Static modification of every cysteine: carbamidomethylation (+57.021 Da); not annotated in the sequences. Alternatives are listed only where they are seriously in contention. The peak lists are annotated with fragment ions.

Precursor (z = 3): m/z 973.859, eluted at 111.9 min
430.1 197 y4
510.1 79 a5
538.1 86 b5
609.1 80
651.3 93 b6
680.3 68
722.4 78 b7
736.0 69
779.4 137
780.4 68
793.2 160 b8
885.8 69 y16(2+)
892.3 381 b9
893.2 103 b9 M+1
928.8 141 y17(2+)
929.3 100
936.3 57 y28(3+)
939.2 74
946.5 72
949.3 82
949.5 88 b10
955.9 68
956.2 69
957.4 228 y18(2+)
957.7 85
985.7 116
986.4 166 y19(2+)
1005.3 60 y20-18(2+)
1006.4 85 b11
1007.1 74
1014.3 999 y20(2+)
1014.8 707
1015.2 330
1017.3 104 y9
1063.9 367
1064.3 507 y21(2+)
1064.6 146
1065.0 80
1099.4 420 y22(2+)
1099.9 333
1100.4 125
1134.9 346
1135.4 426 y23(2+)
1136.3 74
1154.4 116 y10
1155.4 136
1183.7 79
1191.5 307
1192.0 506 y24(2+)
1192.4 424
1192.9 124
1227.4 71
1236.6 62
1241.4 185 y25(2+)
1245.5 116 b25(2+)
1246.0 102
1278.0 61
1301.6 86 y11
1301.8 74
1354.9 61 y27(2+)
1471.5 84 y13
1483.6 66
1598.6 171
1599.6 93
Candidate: LPDLVIAAVGGGSNAIGIFHPFLDDPSVK - firm, 99%
Modified residues: none
Elemental formula: C135H211N33O39
Calculated monoisotopic mass: 2918.5542 Da
Backbone bonds with an ion: 17 of 28
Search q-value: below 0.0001
Neutral mass: 2918.555 Da

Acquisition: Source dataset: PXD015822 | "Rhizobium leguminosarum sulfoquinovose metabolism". Origin (species): Rhizobium cf. leguminosarum. Sample conditions: material: whole cell lysate; treatment: sulfoquinovose. The protease here was trypsin. Fragmentation: CID; instrument: LTQ Orbitrap Elite. Expect fragment mass errors of up to 0.5 m/z.